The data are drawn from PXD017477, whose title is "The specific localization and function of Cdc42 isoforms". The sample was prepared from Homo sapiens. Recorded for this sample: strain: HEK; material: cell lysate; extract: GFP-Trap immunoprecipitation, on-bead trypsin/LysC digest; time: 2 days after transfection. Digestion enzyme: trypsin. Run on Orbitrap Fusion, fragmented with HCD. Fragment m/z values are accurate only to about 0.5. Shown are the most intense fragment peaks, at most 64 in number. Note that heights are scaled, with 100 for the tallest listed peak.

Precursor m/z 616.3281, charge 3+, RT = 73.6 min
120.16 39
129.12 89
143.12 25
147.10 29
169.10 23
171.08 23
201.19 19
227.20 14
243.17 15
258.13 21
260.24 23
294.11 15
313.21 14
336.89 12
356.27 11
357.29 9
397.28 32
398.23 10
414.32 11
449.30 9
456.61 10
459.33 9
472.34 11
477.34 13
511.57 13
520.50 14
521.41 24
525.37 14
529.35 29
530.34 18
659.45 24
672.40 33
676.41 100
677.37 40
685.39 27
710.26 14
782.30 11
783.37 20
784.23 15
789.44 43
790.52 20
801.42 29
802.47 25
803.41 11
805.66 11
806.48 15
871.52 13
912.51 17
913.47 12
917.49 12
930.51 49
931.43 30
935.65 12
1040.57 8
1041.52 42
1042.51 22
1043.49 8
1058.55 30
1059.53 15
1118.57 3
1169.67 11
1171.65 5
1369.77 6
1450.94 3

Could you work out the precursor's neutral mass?
1845.962 Da, obtained as 3 × (m/z − 1.00728).

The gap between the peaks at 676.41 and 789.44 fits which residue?
The two peaks differ by 113.03; this matches leucine or isoleucine (L/I), residue mass 113.08.

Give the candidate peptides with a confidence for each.
KALTDFIQEEFQHLK
Confidence: 99%
Alternative assignments: n/a

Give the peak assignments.
y(1) +K (147.10) | y(2) +L (260.24) | y(3) +H (397.28) | y(4) +Q (525.37) | y(5) +F (672.40) | y(5)^2 (336.89) | y(6) +E (801.42) | y(7) +E (930.51) | y(8) +Q (1058.55) | y(9) +I (1171.65) | b(3) +KAL (313.21) | b(4) +T (414.32) | b(5) +D (529.35) | b(6) +F (676.41) | b(7) +I (789.44) | b(8) +Q (917.49) | b(8)^2 (459.33) | y(1)-18 (129.12) | y(2)-17 (243.17) | y(6)-18 (783.37) | y(7)-18 (912.51) | y(8)-18 (1040.57) | y(8)-17 (1041.52) | Imm-F (120.16) | y(3) 13C (398.23) | b(6) 13C (677.37) | b(7) 13C (790.52) | y(7)-18 13C (913.47) | y(7) 13C (931.43) | y(8)-17 13C (1042.51) | y(8) 13C (1059.53)

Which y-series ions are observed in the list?
y1, y2, y3, y4, y5, y6, y7, y8 and y9.

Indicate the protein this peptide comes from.
Tafazzin (TAFAZZIN, Q16635), residues 234 to 248.

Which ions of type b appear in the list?
b3, b4, b5, b6, b7 and b8.

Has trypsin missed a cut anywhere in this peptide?
1; cleavage was missed after K1.